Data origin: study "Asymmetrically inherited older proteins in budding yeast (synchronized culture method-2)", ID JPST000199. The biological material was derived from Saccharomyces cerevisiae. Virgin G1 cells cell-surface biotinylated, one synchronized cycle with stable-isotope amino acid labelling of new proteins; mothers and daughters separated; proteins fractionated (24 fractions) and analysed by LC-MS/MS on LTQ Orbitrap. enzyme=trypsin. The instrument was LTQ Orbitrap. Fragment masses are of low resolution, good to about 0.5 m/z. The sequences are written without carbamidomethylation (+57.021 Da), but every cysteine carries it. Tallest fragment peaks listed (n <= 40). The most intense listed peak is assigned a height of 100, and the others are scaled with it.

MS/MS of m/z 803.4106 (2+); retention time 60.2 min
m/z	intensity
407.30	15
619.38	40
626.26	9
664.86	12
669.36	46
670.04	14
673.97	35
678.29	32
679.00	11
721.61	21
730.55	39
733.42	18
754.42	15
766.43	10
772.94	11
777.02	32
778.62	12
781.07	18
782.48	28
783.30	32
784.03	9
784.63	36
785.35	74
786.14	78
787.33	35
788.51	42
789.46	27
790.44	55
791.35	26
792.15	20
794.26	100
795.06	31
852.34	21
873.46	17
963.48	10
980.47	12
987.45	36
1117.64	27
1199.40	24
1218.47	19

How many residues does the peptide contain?
It has 13 residues.

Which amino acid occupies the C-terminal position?
It is lysine (K).

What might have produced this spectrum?
YSHTHQLNPDFIK(+6)
P(correct): 0.99

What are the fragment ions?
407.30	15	?
619.38	40	?
626.26	9	b5
664.86	12	?
669.36	46	?
670.04	14	?
673.97	35	?
678.29	32	y11++
679.00	11	?
721.61	21	?
730.55	39	?
733.42	18	?
754.42	15	b6
766.43	10	?
772.94	11	?
777.02	32	?
778.62	12	?
781.07	18	?
782.48	28	?
783.30	32	?
784.03	9	?
784.63	36	?
785.35	74	?
786.14	78	?
787.33	35	?
788.51	42	?
789.46	27	?
790.44	55	?
791.35	26	?
792.15	20	?
794.26	100	precursor-H2O++
795.06	31	?
852.34	21	y7
873.46	17	?
963.48	10	y8-NH3 or b8-H2O
980.47	12	y8
987.45	36	?
1117.64	27	y9
1199.40	24	?
1218.47	19	y10

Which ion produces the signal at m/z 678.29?
That's y11++ at m/z 678.29, in other words the last 11 residues (HTHQLNPDFIK), charge 2+.

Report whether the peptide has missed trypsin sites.
No site was missed.

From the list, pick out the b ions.
b5 and b6.